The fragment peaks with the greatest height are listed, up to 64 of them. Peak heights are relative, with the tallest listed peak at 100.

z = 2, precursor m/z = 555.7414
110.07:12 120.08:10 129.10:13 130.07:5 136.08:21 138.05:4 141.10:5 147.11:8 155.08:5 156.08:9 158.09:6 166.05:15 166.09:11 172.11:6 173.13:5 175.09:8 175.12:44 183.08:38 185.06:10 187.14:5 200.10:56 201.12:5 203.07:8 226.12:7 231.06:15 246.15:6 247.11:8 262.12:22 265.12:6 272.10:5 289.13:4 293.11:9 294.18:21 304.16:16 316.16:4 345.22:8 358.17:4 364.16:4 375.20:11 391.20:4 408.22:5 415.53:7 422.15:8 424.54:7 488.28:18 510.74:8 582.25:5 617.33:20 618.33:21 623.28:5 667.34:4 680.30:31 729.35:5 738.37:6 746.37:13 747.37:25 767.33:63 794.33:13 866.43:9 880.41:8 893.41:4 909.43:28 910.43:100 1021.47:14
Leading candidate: DDLSGM[Dioxidation]DVAR [90%]
Modified residues: dioxidation on M6; Chemical formula: C42H71N13O20S; Calculated monoisotopic mass: 1109.4659 Da; Precursor error: +2.1 ppm; Bonds covered: 7 of 9; Precursor neutral mass: 1109.468 Da; Stretches of unproven order: M6-D7
Marked peaks: 158.09 y1-NH3; 175.12 y1; 203.07 a2; 231.06 b2; 246.15 y2; 345.22 y3; 623.28 y5; 680.30 y6; 767.33 y7; 880.41 y8

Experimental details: Digestion of the proteins employed trypsin. Fragmentation by HCD; spectra measured on Q Exactive.